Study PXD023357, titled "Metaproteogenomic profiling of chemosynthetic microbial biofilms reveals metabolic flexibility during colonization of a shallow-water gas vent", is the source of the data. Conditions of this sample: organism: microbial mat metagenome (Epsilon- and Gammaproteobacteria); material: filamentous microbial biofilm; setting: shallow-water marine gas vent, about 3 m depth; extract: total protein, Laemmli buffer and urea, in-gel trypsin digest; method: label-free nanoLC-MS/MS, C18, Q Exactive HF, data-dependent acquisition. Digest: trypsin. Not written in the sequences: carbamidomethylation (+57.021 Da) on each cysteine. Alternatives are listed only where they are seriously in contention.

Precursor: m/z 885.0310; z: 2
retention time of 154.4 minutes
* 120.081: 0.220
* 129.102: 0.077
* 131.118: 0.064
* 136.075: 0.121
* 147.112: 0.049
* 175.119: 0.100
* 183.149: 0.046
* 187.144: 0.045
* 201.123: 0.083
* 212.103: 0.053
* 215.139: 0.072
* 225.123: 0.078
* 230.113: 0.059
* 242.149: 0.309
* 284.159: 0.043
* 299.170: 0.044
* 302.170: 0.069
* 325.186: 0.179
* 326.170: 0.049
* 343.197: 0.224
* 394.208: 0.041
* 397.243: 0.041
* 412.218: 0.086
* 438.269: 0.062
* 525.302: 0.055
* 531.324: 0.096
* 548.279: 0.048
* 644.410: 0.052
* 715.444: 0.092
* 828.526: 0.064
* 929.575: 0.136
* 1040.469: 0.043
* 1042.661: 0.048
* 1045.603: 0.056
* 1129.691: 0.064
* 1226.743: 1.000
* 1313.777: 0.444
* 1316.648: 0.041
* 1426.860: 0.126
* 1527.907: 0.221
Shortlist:
#1 IQTLSPSLTIAIATLAR (prob. 0.99)
Modifications: none; Cleavages seen: 12 of 16; Order not fixed by the main ion series: I1-Q2, A13-A16
Peak identities: 175.119 y1; 531.324 y5; 644.410 y6; 715.444 y7; 828.526 y8; 929.575 y9; 1042.661 y10; 1129.691 y11; 1226.743 y12; 1313.777 y13; 1426.860 y14; 1527.907 y15; 242.149 b2; 343.197 b3; 225.123 b2-NH3; 325.186 b3-H2O; 326.170 b3-NH3; 438.269 b4-H2O; 525.302 b5-H2O; 187.144 int TL-CO; 201.123 int LS; 212.103 int QT-H2O; 215.139 int TL; 230.113 int QT; 284.159 int TLS-H2O; 302.170 int TLS